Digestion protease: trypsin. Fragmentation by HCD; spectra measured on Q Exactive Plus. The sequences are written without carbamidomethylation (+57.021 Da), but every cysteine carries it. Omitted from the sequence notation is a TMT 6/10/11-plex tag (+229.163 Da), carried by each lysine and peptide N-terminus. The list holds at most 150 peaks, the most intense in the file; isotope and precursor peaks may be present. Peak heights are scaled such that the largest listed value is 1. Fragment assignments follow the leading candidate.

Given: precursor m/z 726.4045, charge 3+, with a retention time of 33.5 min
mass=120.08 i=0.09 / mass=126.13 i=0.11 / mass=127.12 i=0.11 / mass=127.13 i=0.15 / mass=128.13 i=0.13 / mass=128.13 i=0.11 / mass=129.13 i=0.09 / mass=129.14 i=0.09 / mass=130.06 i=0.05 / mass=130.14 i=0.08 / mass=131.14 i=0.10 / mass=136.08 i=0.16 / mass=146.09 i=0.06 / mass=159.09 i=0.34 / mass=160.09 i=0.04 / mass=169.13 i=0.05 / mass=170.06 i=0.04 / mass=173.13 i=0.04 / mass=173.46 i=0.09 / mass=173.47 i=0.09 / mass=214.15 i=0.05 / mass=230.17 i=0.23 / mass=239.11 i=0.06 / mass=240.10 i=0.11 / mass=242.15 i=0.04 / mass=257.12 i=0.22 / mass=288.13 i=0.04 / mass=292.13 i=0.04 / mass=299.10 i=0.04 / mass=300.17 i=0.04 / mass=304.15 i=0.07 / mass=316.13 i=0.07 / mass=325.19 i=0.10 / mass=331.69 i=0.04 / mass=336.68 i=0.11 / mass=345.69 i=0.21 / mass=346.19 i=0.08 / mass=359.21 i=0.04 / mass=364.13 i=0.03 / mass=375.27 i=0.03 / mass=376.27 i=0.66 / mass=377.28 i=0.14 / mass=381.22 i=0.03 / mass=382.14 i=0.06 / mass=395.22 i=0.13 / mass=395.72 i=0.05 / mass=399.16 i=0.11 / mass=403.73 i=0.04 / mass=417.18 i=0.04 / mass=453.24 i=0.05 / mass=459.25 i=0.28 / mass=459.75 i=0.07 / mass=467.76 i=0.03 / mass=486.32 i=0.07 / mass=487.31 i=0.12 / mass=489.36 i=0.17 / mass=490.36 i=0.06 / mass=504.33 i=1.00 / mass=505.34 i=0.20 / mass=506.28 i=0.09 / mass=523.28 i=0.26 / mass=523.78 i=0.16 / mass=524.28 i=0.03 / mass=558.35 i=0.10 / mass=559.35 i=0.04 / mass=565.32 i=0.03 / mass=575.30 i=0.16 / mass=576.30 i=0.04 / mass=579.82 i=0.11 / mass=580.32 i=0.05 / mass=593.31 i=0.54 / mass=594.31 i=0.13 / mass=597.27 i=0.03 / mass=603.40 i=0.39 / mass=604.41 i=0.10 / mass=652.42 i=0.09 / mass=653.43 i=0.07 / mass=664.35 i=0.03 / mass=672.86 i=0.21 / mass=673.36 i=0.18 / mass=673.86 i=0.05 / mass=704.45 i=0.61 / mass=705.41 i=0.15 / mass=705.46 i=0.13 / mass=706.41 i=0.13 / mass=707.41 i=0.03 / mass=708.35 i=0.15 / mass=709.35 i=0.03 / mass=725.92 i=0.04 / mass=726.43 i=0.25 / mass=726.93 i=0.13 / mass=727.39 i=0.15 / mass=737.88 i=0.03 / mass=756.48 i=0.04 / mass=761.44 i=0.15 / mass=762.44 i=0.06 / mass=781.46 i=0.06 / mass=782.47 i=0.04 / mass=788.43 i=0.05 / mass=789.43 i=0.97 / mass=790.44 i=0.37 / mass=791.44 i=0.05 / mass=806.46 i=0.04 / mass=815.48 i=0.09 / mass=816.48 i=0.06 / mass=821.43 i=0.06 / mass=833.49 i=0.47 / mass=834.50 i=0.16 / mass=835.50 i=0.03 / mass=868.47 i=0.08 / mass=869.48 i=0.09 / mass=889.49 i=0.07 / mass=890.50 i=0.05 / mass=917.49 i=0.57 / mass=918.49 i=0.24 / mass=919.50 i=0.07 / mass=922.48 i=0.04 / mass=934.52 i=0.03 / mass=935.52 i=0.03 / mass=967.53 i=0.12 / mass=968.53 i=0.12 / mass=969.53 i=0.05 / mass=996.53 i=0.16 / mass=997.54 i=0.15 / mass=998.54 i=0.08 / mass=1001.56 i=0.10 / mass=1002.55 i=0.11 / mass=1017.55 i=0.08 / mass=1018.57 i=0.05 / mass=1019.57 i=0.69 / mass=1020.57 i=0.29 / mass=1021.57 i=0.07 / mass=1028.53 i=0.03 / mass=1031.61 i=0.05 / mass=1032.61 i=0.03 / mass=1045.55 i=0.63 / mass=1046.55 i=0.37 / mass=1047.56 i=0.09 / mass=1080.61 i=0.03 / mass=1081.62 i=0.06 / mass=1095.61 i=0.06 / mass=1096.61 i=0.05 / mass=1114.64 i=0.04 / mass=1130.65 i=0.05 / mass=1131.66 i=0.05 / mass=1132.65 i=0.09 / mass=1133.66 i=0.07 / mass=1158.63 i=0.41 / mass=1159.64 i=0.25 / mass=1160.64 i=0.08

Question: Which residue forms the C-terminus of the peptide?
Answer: Lysine [K].

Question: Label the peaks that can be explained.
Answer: y_2 504.33; b_5 789.43; y_6 1019.57; y_1 376.27; b_7 1045.55; y_4 704.45; b_6 917.49; b_3 593.31; y_5 833.49; b_8 1158.63; y_3 603.40; b_5 iso1 790.44; b_7 iso1 1046.55; imm. W 159.09; y_6 iso1 1020.57; b_8 iso1 1159.64; b_6 iso1 918.49; tag ion 230.17; internal QQ 257.12; y_2 iso1 505.34; b_3-H2O 575.30; y_5 iso1 834.50; reporter 127.13; a_5 761.44; y_1 iso1 377.28; b_3 iso1 594.31; reporter 128.13; y_4 iso1 705.46; y_2-NH3 487.31; reporter 126.13; reporter 128.13; reporter 127.12; internal WET-H2O 399.16; y_6-H2O iso1 1002.55; y_3 iso1 604.41; y_6-H2O 1001.56; reporter 131.14; internal PVQ 325.19; y_5-H2O 815.48; b_7 iso2 1047.56; reporter 129.14; b_2 506.28; reporter 129.13; y_7 1132.65; imm. F 120.08; b_8 iso2 1160.64; reporter 130.14; a_7 1017.55; internal WE 316.13; y_6 iso2 1021.57; y_2-H2O 486.32; a_6 889.49; b_6 iso2 919.50; y_7 iso1 1133.66; a_5 iso1 762.44; y_5-H2O iso1 816.48; internal QI-CO 214.15; b_5 iso2 791.44; internal PVQQ 453.24; a_6 iso1 890.50; b_3-H2O iso1 576.30; b_1 359.21; internal IW 300.17; y_7-H2O 1114.64; internal QI 242.15; internal WET 417.18; internal WE-CO 288.13; imm. W iso1 160.09; b_7-NH3 1028.53; a_3 565.32; y_5 iso2 835.50

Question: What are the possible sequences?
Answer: {"EFSPVQQIWETVQK": "very strong"}
Probable second peptide in the scan: QSIFYQVLGEEYIK, 3+, precursor 725.74. Ions: y_2 489.36; b_3 558.35; y_3 652.42; b_4 705.41; y_4 781.46; b_5 868.47; y_6 967.53; b_6 996.53; y_7 1080.61; b_7 1095.61